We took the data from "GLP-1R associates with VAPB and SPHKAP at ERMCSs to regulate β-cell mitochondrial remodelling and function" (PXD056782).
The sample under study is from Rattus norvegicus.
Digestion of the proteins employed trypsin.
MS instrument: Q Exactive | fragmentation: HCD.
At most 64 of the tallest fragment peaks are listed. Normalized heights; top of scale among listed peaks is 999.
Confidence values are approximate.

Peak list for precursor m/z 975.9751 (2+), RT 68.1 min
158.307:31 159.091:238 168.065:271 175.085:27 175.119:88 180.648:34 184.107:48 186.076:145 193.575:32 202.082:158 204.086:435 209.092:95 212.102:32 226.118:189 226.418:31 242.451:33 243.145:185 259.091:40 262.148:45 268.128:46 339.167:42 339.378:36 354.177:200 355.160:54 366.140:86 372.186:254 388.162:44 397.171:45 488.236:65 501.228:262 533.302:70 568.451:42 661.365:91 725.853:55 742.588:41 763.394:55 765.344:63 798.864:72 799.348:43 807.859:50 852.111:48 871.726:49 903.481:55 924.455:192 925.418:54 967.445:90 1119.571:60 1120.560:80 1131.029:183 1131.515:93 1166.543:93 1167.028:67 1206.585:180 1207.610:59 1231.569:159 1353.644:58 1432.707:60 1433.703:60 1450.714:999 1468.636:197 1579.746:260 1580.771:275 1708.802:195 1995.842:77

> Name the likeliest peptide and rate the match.
NKEEPFSSEEIQASLSR (99%)

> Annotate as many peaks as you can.
175.119 (y1); 262.148 (y2); 533.302 (y5); 661.365 (y6); 903.481 (y8); 1119.571 (y10); 1206.585 (y11); 1353.644 (y12); 1450.714 (y13); 725.853 (y13(2+)); 1579.746 (y14); 1708.802 (y15); 243.145 (b2); 372.186 (b3); 501.228 (b4); 1432.707 (y13-H2O); 1433.703 (y13-NH3); 226.118 (b2-NH3); 354.177 (b3-H2O); 355.160 (b3-NH3); 967.445 (precursor-NH3(2+)); 259.091 (internal-EE)

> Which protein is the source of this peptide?
DNA replication licensing factor MCM3 (Mcm3, D3ZFP4), residues 780 to 796 (not unique: other genes encoding it, 1).

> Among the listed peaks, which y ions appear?
y1, y2, y5, y6, y8, y10, y11, y12, y13, y14 and y15.

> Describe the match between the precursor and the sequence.
A theoretical m/z of 975.9738 puts the error at +1.3 ppm.